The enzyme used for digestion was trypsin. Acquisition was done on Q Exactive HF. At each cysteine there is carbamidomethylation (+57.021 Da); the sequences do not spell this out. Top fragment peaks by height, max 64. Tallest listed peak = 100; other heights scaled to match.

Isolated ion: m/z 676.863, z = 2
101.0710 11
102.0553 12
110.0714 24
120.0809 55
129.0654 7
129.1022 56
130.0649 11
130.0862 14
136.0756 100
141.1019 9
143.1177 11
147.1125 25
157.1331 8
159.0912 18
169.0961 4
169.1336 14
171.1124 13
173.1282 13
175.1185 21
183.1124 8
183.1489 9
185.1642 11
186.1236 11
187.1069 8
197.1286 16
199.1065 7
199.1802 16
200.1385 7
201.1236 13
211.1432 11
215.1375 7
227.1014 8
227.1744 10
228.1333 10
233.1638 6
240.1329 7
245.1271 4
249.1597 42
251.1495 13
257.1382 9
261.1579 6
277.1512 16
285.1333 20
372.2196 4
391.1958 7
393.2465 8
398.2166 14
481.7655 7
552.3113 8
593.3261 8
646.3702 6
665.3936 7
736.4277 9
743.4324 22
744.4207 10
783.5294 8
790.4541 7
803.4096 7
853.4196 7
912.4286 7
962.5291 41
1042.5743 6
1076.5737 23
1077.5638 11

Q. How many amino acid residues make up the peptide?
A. Length: 11 residues.

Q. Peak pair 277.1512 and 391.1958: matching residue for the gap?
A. Between the peaks lies a gap of 114.0446, matching asparagine (N), for which the residue mass is 114.0429.

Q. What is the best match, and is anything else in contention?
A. YINPEALLYTR (0.99)

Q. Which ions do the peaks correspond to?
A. 102.0553: imm. E; 136.0756: imm. Y; 175.1185: y1; 249.1597: a2; 277.1512: b2; 391.1958: b3; 481.7655: y8 2+; 552.3113: y4; 665.3936: y5; 736.4277: y6; 962.5291: y8; 1076.5737: y9; 1077.5638: b9

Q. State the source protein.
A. Peptide-N(4)-(N-acetyl-beta-glucosaminyl)asparagine amidase (A0A7M7INS0), residues 267 to 277.

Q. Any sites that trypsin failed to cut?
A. None present.